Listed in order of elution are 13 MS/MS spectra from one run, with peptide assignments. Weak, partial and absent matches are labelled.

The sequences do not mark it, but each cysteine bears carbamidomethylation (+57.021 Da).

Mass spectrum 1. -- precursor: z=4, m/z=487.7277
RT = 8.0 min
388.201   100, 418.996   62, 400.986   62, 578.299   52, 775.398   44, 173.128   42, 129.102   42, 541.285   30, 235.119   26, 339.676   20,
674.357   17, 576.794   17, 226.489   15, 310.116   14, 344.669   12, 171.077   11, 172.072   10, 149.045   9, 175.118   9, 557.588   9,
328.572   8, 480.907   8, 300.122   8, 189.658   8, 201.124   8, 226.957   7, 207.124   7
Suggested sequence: no confident match

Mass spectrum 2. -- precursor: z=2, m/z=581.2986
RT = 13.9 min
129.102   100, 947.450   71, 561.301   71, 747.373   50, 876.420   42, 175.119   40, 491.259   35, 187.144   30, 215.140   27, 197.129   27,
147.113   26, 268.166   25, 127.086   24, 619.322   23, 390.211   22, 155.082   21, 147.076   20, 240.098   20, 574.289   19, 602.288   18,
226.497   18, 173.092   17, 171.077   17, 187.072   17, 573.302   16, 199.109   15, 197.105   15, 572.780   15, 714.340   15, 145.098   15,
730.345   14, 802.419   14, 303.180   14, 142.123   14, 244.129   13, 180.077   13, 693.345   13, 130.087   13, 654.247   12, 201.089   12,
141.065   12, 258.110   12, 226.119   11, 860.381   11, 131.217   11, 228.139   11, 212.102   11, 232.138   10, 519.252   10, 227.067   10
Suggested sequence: LTAEQQTSAGR (99%)
Formula: C46H80N16O19 | Precursor error: +3.5 ppm
Peak annotations:
129.102   100 ?, 947.450   71 y9, 561.301   71 ?, 747.373   50 y7, 876.420   42 y8, 175.119   40 y1, 491.259   35 y5, 187.144   30 a2, 215.140   27 b2, 197.129   27 b2-H2O,
147.113   26 ?, 268.166   25 b3-H2O, 127.086   24 ?, 619.322   23 y6, 390.211   22 y4, 155.082   21 int TA-H2O, 147.076   20 ?, 240.098   20 int EQ-H2O, 574.289   19 ?, 602.288   18 y6-NH3,
226.497   18 ?, 173.092   17 int TA, 171.077   17 ?, 187.072   17 ?, 573.302   16 ?, 199.109   15 ?, 197.105   15 ?, 572.780   15 precursor-NH3^2, 714.340   15 ?, 145.098   15 int TA-CO,
730.345   14 y7-NH3, 802.419   14 ?, 303.180   14 y3, 142.123   14 ?, 244.129   13 ?, 180.077   13 ?, 693.345   13 ?, 130.087   13 ?, 654.247   12 ?, 201.089   12 int AE,
141.065   12 ?, 258.110   12 int EQ, 226.119   11 ?, 860.381   11 ?, 131.217   11 ?, 228.139   11 ?, 212.102   11 ?, 232.138   10 y2, 519.252   10 ?, 227.067   10 ?

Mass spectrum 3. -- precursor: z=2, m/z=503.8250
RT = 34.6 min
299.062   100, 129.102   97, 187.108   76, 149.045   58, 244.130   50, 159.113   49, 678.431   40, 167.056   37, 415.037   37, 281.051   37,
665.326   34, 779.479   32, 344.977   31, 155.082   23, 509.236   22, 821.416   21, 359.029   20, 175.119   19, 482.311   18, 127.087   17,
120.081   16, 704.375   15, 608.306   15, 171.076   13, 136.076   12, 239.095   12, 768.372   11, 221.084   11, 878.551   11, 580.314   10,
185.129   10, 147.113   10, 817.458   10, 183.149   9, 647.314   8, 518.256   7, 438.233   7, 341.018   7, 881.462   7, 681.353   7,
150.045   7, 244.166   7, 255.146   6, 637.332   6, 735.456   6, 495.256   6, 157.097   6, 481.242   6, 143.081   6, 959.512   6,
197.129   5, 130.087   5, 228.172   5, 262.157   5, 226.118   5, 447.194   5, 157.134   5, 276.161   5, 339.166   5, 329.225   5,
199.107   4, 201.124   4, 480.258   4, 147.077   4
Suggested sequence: KVTPVPLPR (85%)
Formula: C47H83N13O11 | Precursor error: +1.9 ppm | Source protein: Uncharacterized protein (SEPCBS57363_005166, A0ABP0DW34)
Peak annotations:
299.062   100 ?, 129.102   97 ?, 187.108   76 ?, 149.045   58 ?, 244.130   50 ?, 159.113   49 ?, 678.431   40 y6, 167.056   37 ?, 415.037   37 ?, 281.051   37 ?,
665.326   34 ?, 779.479   32 y7, 344.977   31 ?, 155.082   23 ?, 509.236   22 ?, 821.416   21 ?, 359.029   20 ?, 175.119   19 y1, 482.311   18 y4, 127.087   17 ?,
120.081   16 ?, 704.375   15 ?, 608.306   15 ?, 171.076   13 ?, 136.076   12 ?, 239.095   12 ?, 768.372   11 ?, 221.084   11 ?, 878.551   11 y8, 580.314   10 ?,
185.129   10 ?, 147.113   10 ?, 817.458   10 ?, 183.149   9 ?, 647.314   8 ?, 518.256   7 ?, 438.233   7 ?, 341.018   7 ?, 881.462   7 ?, 681.353   7 ?,
150.045   7 ?, 244.166   7 ?, 255.146   6 y2-NH3, 637.332   6 ?, 735.456   6 ?, 495.256   6 ?, 157.097   6 ?, 481.242   6 ?, 143.081   6 ?, 959.512   6 ?,
197.129   5 ?, 130.087   5 ?, 228.172   5 b2, 262.157   5 ?, 226.118   5 ?, 447.194   5 ?, 157.134   5 ?, 276.161   5 ?, 339.166   5 ?, 329.225   5 b3,
199.107   4 ?, 201.124   4 ?, 480.258   4 ?, 147.077   4 ?

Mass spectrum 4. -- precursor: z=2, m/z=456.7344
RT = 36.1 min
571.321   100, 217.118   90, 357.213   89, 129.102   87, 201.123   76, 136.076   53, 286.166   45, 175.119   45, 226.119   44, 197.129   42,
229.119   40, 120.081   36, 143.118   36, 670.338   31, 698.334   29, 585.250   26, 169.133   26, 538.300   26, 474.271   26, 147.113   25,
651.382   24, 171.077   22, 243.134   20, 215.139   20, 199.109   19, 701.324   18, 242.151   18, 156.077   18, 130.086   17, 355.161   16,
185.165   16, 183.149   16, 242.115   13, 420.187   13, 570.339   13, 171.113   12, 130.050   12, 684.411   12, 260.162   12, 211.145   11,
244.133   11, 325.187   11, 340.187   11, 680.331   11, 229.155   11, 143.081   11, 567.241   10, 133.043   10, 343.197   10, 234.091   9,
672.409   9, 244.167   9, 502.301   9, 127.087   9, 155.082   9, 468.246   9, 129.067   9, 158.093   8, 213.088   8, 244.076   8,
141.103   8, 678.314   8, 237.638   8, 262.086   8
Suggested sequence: CTIYLSR (35%)
Peak annotations:
571.321   100 ?, 217.118   90 ?, 357.213   89 ?, 129.102   87 ?, 201.123   76 ?, 136.076   53 imm Y, 286.166   45 ?, 175.119   45 y1, 226.119   44 ?, 197.129   42 ?,
229.119   40 ?, 120.081   36 ?, 143.118   36 ?, 670.338   31 ?, 698.334   29 ?, 585.250   26 ?, 169.133   26 ?, 538.300   26 y4, 474.271   26 ?, 147.113   25 ?,
651.382   24 y5, 171.077   22 ?, 243.134   20 ?, 215.139   20 ?, 199.109   19 ?, 701.324   18 ?, 242.151   18 ?, 156.077   18 ?, 130.086   17 ?, 355.161   16 ?,
185.165   16 ?, 183.149   16 ?, 242.115   13 ?, 420.187   13 ?, 570.339   13 ?, 171.113   12 ?, 130.050   12 ?, 684.411   12 ?, 260.162   12 ?, 211.145   11 ?,
244.133   11 ?, 325.187   11 ?, 340.187   11 ?, 680.331   11 ?, 229.155   11 ?, 143.081   11 ?, 567.241   10 ?, 133.043   10 a1, 343.197   10 ?, 234.091   9 a2,
672.409   9 ?, 244.167   9 ?, 502.301   9 ?, 127.087   9 ?, 155.082   9 ?, 468.246   9 ?, 129.067   9 ?, 158.093   8 y1-NH3, 213.088   8 ?, 244.076   8 b2-H2O,
141.103   8 ?, 678.314   8 ?, 237.638   8 ?, 262.086   8 b2

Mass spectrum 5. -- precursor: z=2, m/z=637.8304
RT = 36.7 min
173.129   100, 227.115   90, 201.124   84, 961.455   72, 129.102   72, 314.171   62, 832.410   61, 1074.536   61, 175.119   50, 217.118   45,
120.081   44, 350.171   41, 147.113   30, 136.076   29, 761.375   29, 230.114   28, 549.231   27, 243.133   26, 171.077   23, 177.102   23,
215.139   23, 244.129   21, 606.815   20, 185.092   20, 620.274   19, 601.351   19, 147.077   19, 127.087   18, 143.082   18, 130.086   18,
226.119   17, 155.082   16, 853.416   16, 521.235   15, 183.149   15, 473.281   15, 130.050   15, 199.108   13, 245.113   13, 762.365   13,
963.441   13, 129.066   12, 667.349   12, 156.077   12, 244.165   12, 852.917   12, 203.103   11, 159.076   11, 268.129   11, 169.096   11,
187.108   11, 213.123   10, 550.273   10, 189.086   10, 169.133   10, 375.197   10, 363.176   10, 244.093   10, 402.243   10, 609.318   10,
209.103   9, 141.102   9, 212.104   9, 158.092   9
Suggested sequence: none found

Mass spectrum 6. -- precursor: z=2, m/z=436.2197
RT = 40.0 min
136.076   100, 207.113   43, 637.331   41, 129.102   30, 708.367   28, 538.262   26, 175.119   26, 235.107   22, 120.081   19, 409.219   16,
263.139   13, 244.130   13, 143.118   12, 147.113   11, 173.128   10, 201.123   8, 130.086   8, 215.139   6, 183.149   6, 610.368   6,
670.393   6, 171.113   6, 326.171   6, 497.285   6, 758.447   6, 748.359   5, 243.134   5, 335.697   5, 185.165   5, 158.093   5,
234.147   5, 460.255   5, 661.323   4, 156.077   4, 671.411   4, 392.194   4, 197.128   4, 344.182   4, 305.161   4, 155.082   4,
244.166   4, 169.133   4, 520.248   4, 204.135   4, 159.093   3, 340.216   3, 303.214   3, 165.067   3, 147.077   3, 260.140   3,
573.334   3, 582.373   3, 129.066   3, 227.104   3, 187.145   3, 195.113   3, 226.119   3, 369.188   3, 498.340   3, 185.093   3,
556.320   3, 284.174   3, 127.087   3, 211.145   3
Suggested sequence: YAVESFR (90%)
Formula: C40H58N10O12 | Precursor error: +1.5 ppm | Source protein: 3-ketoacyl-CoA thiolase (SEUCBS140593_008195, A0ABP0CJH0)
Peak annotations:
136.076   100 imm Y, 207.113   43 a2, 637.331   41 y5, 129.102   30 ?, 708.367   28 y6, 538.262   26 y4, 175.119   26 y1, 235.107   22 b2, 120.081   19 imm F, 409.219   16 y3,
263.139   13 ?, 244.130   13 ?, 143.118   12 int AV-CO, 147.113   11 ?, 173.128   10 ?, 201.123   8 ?, 130.086   8 ?, 215.139   6 ?, 183.149   6 ?, 610.368   6 ?,
670.393   6 ?, 171.113   6 int AV, 326.171   6 ?, 497.285   6 ?, 758.447   6 ?, 748.359   5 ?, 243.134   5 ?, 335.697   5 ?, 185.165   5 ?, 158.093   5 y1-NH3,
234.147   5 ?, 460.255   5 ?, 661.323   4 ?, 156.077   4 ?, 671.411   4 ?, 392.194   4 y3-NH3, 197.128   4 ?, 344.182   4 ?, 305.161   4 y2-NH3, 155.082   4 ?,
244.166   4 ?, 169.133   4 ?, 520.248   4 y4-H2O, 204.135   4 ?, 159.093   3 ?, 340.216   3 ?, 303.214   3 ?, 165.067   3 ?, 147.077   3 ?, 260.140   3 ?,
573.334   3 ?, 582.373   3 ?, 129.066   3 ?, 227.104   3 ?, 187.145   3 ?, 195.113   3 ?, 226.119   3 ?, 369.188   3 ?, 498.340   3 ?, 185.093   3 ?,
556.320   3 ?, 284.174   3 ?, 127.087   3 ?, 211.145   3 ?

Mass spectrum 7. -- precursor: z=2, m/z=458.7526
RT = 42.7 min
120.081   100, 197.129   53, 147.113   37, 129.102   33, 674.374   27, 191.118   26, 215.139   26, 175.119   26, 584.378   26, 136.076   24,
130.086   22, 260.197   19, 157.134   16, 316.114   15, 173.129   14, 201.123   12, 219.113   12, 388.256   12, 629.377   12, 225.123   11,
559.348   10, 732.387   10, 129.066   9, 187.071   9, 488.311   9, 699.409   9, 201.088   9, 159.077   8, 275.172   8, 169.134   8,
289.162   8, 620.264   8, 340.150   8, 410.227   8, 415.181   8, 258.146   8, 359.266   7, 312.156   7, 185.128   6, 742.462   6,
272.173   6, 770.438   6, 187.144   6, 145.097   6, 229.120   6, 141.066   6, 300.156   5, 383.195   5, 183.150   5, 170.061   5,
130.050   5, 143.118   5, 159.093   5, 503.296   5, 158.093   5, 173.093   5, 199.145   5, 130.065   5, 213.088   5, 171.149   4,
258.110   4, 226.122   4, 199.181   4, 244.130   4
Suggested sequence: ELDAEVLK (98%)
Formula: C40H69N9O15 | Precursor error: -0.7 ppm
Peak annotations:
120.081   100 ?, 197.129   53 ?, 147.113   37 y1, 129.102   33 y1-H2O, 674.374   27 y6, 191.118   26 ?, 215.139   26 a2, 175.119   26 ?, 584.378   26 ?, 136.076   24 ?,
130.086   22 y1-NH3, 260.197   19 y2, 157.134   16 ?, 316.114   15 int DAE, 173.129   14 ?, 201.123   12 ?, 219.113   12 ?, 388.256   12 ?, 629.377   12 ?, 225.123   11 b2-H2O,
559.348   10 y5, 732.387   10 ?, 129.066   9 ?, 187.071   9 ?, 488.311   9 y4, 699.409   9 ?, 201.088   9 ?, 159.077   8 ?, 275.172   8 ?, 169.134   8 ?,
289.162   8 ?, 620.264   8 ?, 340.150   8 b3-H2O, 410.227   8 ?, 415.181   8 int DAEV, 258.146   8 ?, 359.266   7 y3, 312.156   7 ?, 185.128   6 ?, 742.462   6 ?,
272.173   6 ?, 770.438   6 y7-NH3, 187.144   6 ?, 145.097   6 ?, 229.120   6 ?, 141.066   6 ?, 300.156   5 int LDA, 383.195   5 ?, 183.150   5 ?, 170.061   5 ?,
130.050   5 ?, 143.118   5 ?, 159.093   5 ?, 503.296   5 ?, 158.093   5 ?, 173.093   5 ?, 199.145   5 ?, 130.065   5 ?, 213.088   5 ?, 171.149   4 ?,
258.110   4 ?, 226.122   4 ?, 199.181   4 ?, 244.130   4 ?

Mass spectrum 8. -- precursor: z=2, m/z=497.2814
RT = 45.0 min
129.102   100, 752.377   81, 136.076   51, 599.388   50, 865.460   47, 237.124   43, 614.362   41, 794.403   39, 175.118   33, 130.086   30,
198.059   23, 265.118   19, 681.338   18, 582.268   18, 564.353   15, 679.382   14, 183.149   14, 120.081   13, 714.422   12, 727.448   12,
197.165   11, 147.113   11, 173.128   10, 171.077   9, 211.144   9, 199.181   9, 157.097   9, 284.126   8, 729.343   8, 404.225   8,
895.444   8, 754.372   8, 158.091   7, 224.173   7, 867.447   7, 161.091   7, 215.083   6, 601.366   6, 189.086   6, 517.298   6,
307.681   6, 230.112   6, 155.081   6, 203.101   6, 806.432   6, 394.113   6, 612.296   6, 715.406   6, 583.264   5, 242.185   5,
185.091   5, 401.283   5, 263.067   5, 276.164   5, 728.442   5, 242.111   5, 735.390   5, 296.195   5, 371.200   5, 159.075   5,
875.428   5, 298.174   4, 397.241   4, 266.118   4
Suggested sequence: KLAVFMER (95%)
Formula: C45H76N12O11S | Precursor error: +0.5 ppm | Source protein: 40S ribosomal protein S6 (RPS6, A0ABP0B6W6)
Peak annotations:
129.102   100 ?, 752.377   81 y6, 136.076   51 ?, 599.388   50 ?, 865.460   47 y7, 237.124   43 ?, 614.362   41 ?, 794.403   39 ?, 175.118   33 y1, 130.086   30 ?,
198.059   23 ?, 265.118   19 ?, 681.338   18 y5, 582.268   18 y4, 564.353   15 ?, 679.382   14 ?, 183.149   14 ?, 120.081   13 imm F, 714.422   12 ?, 727.448   12 ?,
197.165   11 ?, 147.113   11 ?, 173.128   10 ?, 171.077   9 ?, 211.144   9 ?, 199.181   9 ?, 157.097   9 ?, 284.126   8 ?, 729.343   8 ?, 404.225   8 ?,
895.444   8 ?, 754.372   8 ?, 158.091   7 y1-NH3, 224.173   7 b2-H2O, 867.447   7 ?, 161.091   7 ?, 215.083   6 ?, 601.366   6 ?, 189.086   6 ?, 517.298   6 ?,
307.681   6 ?, 230.112   6 ?, 155.081   6 ?, 203.101   6 ?, 806.432   6 ?, 394.113   6 ?, 612.296   6 ?, 715.406   6 ?, 583.264   5 ?, 242.185   5 b2,
185.091   5 ?, 401.283   5 ?, 263.067   5 ?, 276.164   5 ?, 728.442   5 ?, 242.111   5 ?, 735.390   5 ?, 296.195   5 b3-NH3, 371.200   5 ?, 159.075   5 ?,
875.428   5 ?, 298.174   4 ?, 397.241   4 ?, 266.118   4 ?

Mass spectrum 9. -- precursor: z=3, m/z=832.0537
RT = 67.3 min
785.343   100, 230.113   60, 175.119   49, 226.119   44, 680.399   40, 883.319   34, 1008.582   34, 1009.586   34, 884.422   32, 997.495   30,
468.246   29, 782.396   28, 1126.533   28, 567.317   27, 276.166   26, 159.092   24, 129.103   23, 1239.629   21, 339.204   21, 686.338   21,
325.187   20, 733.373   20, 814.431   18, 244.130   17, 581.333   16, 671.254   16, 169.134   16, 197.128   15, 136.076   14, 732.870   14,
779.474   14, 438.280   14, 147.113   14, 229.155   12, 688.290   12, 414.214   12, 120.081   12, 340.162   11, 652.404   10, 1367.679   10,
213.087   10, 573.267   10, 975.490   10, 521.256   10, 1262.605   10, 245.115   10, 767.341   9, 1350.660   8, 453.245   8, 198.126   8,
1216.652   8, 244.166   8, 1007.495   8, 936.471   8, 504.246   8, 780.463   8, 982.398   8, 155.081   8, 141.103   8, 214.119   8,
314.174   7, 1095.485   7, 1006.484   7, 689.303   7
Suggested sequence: no peptide assigned

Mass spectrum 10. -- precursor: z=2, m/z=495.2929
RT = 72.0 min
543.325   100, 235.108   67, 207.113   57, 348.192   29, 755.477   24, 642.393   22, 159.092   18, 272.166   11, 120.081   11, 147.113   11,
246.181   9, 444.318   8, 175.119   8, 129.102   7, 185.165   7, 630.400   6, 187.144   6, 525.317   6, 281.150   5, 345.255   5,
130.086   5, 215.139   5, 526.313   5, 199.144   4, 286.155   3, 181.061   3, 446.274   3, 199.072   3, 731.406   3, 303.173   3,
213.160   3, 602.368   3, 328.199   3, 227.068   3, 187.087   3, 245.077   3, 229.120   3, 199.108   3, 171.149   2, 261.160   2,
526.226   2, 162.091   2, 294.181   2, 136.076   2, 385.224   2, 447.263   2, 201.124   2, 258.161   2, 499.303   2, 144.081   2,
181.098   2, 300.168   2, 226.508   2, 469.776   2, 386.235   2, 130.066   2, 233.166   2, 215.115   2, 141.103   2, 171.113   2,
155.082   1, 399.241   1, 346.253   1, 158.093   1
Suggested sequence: SFLVPTLGR (85%)
Formula: C46H76N12O12 | Precursor error: +0.7 ppm | Source protein: Protein YOP1 (YOP1, A0ABP0CWT9)
Peak annotations:
543.325   100 y5, 235.108   67 b2, 207.113   57 a2, 348.192   29 b3, 755.477   24 y7, 642.393   22 y6, 159.092   18 ?, 272.166   11 y5^2, 120.081   11 imm F, 147.113   11 ?,
246.181   9 ?, 444.318   8 ?, 175.119   8 y1, 129.102   7 ?, 185.165   7 int LV-CO, 630.400   6 ?, 187.144   6 int TL-CO, 525.317   6 y5-H2O, 281.150   5 ?, 345.255   5 ?,
130.086   5 ?, 215.139   5 int TL, 526.313   5 ?, 199.144   4 ?, 286.155   3 ?, 181.061   3 ?, 446.274   3 y4, 199.072   3 ?, 731.406   3 ?, 303.173   3 ?,
213.160   3 int LV, 602.368   3 ?, 328.199   3 y3-NH3, 227.068   3 ?, 187.087   3 ?, 245.077   3 ?, 229.120   3 ?, 199.108   3 int PT, 171.149   2 ?, 261.160   2 int FL,
526.226   2 ?, 162.091   2 ?, 294.181   2 ?, 136.076   2 ?, 385.224   2 ?, 447.263   2 b4, 201.124   2 ?, 258.161   2 ?, 499.303   2 ?, 144.081   2 ?,
181.098   2 int PT-H2O, 300.168   2 ?, 226.508   2 ?, 469.776   2 ?, 386.235   2 ?, 130.066   2 ?, 233.166   2 int FL-CO, 215.115   2 y2-NH3, 141.103   2 ?, 171.113   2 int LG,
155.082   1 ?, 399.241   1 ?, 346.253   1 ?, 158.093   1 y1-NH3

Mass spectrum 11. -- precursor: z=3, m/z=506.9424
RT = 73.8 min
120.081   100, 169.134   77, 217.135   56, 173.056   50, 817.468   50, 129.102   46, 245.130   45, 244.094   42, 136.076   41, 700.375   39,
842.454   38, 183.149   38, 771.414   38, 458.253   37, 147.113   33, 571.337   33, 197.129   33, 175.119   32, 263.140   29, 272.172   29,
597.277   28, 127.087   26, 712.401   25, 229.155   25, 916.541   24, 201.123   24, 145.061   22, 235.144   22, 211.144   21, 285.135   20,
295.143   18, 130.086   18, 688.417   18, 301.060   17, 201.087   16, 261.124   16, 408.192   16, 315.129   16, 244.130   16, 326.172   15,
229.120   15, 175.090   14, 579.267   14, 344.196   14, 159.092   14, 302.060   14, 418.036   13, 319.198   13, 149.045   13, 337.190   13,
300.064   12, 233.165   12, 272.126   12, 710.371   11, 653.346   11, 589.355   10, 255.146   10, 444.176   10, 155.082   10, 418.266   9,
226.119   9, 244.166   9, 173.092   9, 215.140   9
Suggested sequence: FHPSQPLFFVATK (90%)
Formula: C75H107N17O17 | Precursor error: +1.5 ppm | Source protein: Ribosome biogenesis protein ERB1 (ERB1, A0ABP0D621)
Peak annotations:
120.081   100 imm F, 169.134   77 ?, 217.135   56 ?, 173.056   50 ?, 817.468   50 ?, 129.102   46 y1-H2O, 245.130   45 ?, 244.094   42 ?, 136.076   41 ?, 700.375   39 ?,
842.454   38 ?, 183.149   38 ?, 771.414   38 ?, 458.253   37 ?, 147.113   33 y1, 571.337   33 ?, 197.129   33 ?, 175.119   32 ?, 263.140   29 ?, 272.172   29 ?,
597.277   28 b5, 127.087   26 ?, 712.401   25 y6, 229.155   25 ?, 916.541   24 ?, 201.123   24 y4-NH3^2, 145.061   22 ?, 235.144   22 ?, 211.144   21 ?, 285.135   20 b2,
295.143   18 ?, 130.086   18 y1-NH3, 688.417   18 ?, 301.060   17 ?, 201.087   16 ?, 261.124   16 ?, 408.192   16 ?, 315.129   16 ?, 244.130   16 ?, 326.172   15 ?,
229.120   15 ?, 175.090   14 ?, 579.267   14 b5-H2O, 344.196   14 ?, 159.092   14 ?, 302.060   14 ?, 418.036   13 ?, 319.198   13 y3, 149.045   13 ?, 337.190   13 ?,
300.064   12 ?, 233.165   12 ?, 272.126   12 ?, 710.371   11 ?, 653.346   11 ?, 589.355   10 ?, 255.146   10 ?, 444.176   10 ?, 155.082   10 ?, 418.266   9 y4,
226.119   9 ?, 244.166   9 ?, 173.092   9 ?, 215.140   9 ?

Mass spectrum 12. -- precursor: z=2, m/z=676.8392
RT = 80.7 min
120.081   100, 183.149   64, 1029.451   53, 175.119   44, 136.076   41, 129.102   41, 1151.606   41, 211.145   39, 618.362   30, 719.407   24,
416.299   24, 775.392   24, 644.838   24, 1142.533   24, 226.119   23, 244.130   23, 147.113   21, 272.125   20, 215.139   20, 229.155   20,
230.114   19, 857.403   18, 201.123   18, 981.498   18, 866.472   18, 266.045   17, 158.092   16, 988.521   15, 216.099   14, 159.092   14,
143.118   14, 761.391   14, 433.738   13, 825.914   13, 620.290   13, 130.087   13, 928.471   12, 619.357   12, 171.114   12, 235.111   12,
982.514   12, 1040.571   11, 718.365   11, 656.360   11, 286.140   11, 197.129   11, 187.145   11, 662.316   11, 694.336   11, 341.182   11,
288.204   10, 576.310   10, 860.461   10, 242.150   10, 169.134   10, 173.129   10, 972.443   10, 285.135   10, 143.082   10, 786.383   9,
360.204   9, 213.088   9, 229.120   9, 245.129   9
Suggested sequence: LPIGDYMVMASR (98%)
Formula: C59H97N15O17S2 | Precursor error: +0.8 ppm
Peak annotations:
120.081   100 ?, 183.149   64 a2, 1029.451   53 y9, 175.119   44 y1, 136.076   41 imm Y, 129.102   41 ?, 1151.606   41 ?, 211.145   39 b2, 618.362   30 ?, 719.407   24 ?,
416.299   24 ?, 775.392   24 ?, 644.838   24 ?, 1142.533   24 y10, 226.119   23 ?, 244.130   23 ?, 147.113   21 ?, 272.125   20 ?, 215.139   20 ?, 229.155   20 ?,
230.114   19 ?, 857.403   18 y7, 201.123   18 ?, 981.498   18 ?, 866.472   18 ?, 266.045   17 ?, 158.092   16 y1-NH3, 988.521   15 ?, 216.099   14 ?, 159.092   14 ?,
143.118   14 ?, 761.391   14 ?, 433.738   13 ?, 825.914   13 ?, 620.290   13 ?, 130.087   13 ?, 928.471   12 ?, 619.357   12 ?, 171.114   12 ?, 235.111   12 ?,
982.514   12 ?, 1040.571   11 ?, 718.365   11 ?, 656.360   11 ?, 286.140   11 int IGD, 197.129   11 ?, 187.145   11 ?, 662.316   11 ?, 694.336   11 y6, 341.182   11 ?,
288.204   10 ?, 576.310   10 ?, 860.461   10 ?, 242.150   10 ?, 169.134   10 ?, 173.129   10 ?, 972.443   10 ?, 285.135   10 ?, 143.082   10 ?, 786.383   9 ?,
360.204   9 ?, 213.088   9 ?, 229.120   9 ?, 245.129   9 ?

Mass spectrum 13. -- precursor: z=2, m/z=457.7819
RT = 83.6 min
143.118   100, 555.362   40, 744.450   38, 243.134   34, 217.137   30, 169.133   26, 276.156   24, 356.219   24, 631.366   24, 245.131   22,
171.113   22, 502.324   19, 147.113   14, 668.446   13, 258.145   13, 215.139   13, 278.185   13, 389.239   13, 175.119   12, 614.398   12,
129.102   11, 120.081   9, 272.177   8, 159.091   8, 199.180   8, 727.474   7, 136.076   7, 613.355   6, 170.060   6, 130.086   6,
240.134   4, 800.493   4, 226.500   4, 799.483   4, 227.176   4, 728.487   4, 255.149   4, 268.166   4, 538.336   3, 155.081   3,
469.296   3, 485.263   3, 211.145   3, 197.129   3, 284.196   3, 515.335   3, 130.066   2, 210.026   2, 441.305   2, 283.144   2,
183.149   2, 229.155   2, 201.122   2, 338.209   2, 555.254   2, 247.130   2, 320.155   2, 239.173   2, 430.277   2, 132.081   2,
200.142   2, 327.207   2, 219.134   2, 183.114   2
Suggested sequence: GLLELIEK (95%)
Formula: C42H75N9O13 | Precursor error: +0.9 ppm | Source protein: Citrate synthase (CIT3, A0ABP0C3T3)
Peak annotations:
143.118   100 a2, 555.362   40 ?, 744.450   38 y6, 243.134   34 int LE, 217.137   30 ?, 169.133   26 ?, 276.156   24 y2, 356.219   24 int LLE, 631.366   24 y5, 245.131   22 ?,
171.113   22 b2, 502.324   19 y4, 147.113   14 y1, 668.446   13 ?, 258.145   13 y2-H2O, 215.139   13 int LE-CO, 278.185   13 ?, 389.239   13 y3, 175.119   12 ?, 614.398   12 ?,
129.102   11 y1-H2O, 120.081   9 ?, 272.177   8 ?, 159.091   8 ?, 199.180   8 int LL-CO, 727.474   7 ?, 136.076   7 ?, 613.355   6 y5-H2O, 170.060   6 ?, 130.086   6 y1-NH3,
240.134   4 ?, 800.493   4 ?, 226.500   4 ?, 799.483   4 ?, 227.176   4 int LL, 728.487   4 ?, 255.149   4 ?, 268.166   4 ?, 538.336   3 ?, 155.081   3 ?,
469.296   3 ?, 485.263   3 int ELIE, 211.145   3 ?, 197.129   3 ?, 284.196   3 b3, 515.335   3 ?, 130.066   2 ?, 210.026   2 ?, 441.305   2 ?, 283.144   2 ?,
183.149   2 ?, 229.155   2 ?, 201.122   2 ?, 338.209   2 int LLE-H2O, 555.254   2 ?, 247.130   2 ?, 320.155   2 ?, 239.173   2 ?, 430.277   2 ?, 132.081   2 ?,
200.142   2 ?, 327.207   2 ?, 219.134   2 ?, 183.114   2 ?

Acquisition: organism=Sporothrix sp. EVs lyophilized, bead-lysed in 8 M urea, reduced (DTT), alkylated (iodoacetamide), trypsin-digested, stage-tip desalted; nanoLC C18 90-min gradient on Orbitrap Exploris 480, DDA with HCD. Enzyme: trypsin. The spectra come from Orbitrap Exploris 480, and fragmentation was by HCD.